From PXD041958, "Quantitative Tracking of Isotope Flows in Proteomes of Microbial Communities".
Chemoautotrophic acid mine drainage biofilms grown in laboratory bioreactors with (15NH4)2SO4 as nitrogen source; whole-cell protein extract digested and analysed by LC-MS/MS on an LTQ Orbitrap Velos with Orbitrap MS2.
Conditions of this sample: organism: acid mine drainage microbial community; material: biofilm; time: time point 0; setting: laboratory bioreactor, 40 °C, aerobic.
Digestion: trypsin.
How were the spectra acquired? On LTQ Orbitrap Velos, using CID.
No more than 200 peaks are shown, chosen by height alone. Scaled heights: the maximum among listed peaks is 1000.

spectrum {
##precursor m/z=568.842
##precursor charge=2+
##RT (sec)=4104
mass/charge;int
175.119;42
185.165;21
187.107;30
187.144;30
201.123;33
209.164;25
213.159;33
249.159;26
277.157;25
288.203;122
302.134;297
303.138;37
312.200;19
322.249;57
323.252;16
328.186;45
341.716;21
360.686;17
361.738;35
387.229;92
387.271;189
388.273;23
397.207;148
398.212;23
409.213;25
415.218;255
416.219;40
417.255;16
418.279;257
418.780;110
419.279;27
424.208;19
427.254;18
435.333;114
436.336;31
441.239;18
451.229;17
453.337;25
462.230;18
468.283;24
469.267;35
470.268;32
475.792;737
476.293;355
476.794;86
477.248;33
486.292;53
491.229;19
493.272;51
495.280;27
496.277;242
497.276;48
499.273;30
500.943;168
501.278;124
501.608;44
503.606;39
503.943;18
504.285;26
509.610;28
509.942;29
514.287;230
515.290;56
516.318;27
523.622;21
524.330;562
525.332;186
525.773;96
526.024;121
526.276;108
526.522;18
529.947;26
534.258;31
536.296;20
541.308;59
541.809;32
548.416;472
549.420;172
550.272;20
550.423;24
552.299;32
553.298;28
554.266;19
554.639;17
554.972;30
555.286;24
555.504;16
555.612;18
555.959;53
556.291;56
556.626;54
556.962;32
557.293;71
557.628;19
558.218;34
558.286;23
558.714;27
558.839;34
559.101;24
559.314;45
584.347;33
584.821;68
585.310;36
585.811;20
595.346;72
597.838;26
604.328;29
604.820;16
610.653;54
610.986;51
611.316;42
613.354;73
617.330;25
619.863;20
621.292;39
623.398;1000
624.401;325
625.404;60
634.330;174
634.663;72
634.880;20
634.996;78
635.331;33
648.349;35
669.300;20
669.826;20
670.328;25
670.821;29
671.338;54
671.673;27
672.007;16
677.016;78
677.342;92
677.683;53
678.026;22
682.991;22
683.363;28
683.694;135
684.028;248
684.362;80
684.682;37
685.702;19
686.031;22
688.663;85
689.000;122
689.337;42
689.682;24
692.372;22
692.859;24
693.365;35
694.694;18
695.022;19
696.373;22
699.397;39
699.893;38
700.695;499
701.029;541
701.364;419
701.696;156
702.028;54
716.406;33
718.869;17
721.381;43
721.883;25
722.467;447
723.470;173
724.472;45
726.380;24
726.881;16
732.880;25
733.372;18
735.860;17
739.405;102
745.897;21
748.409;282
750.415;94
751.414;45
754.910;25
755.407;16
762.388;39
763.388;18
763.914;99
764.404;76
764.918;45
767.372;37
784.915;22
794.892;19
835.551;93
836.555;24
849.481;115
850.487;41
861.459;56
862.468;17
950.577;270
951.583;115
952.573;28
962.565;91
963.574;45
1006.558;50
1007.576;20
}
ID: SVDLVVHVLR [very high, 99%]
PTMs: none
Molecular formula: C51H89N15O14
Calculated monoisotopic mass: 1135.6713 Da
Share of listed intensity explained: 47%
Bond coverage: 8 of 9
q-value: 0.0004
Neutral mass: 1135.669 Da
Fragment annotation: 623.398 (y5); 475.792 (y8^2+); 524.330 (y4); 722.467 (y6); 476.293 (y8^2+ M+1); 624.401 (y5 M+1); 302.134 (b3); 950.577 (y8); 418.279 (y7^2+); 415.218 (b4); 496.277 (b5-18); 514.287 (b5); 387.271 (y3); 525.332 (y4 M+1); 723.470 (y6 M+1); 397.207 (b4-18); 288.203 (y2); 951.583 (y8 M+1); 849.481 (b8); 418.780 (y7^2+ M+1); 750.415 (b7); 835.551 (y7); 962.565 (b9); 476.794 (y8^2+ M+2); 613.354 (b6); 595.346 (b6-18); 625.404 (y5 M+2); 515.290 (b5 M+1); 486.292 (a5); 497.276 (b5-18 M+1); 751.414 (b7 M+1); 328.186 (VDL internal); 963.574 (b9 M+1); 724.472 (y6 M+2); 175.119 (y1); 850.487 (b8 M+1); 416.219 (b4 M+1); 303.138 (b3 M+1); 361.738 (y6^2+); 213.159 (LV internal); 187.107 (b2); 516.318 (y9-18^2+); 419.279 (y7^2+ M+2); 836.555 (y7 M+1); 398.212 (b4-18 M+1); 388.273 (y3 M+1); 185.165 (LV-28 internal); 312.200 (y5^2+); 427.254 (VDLV internal)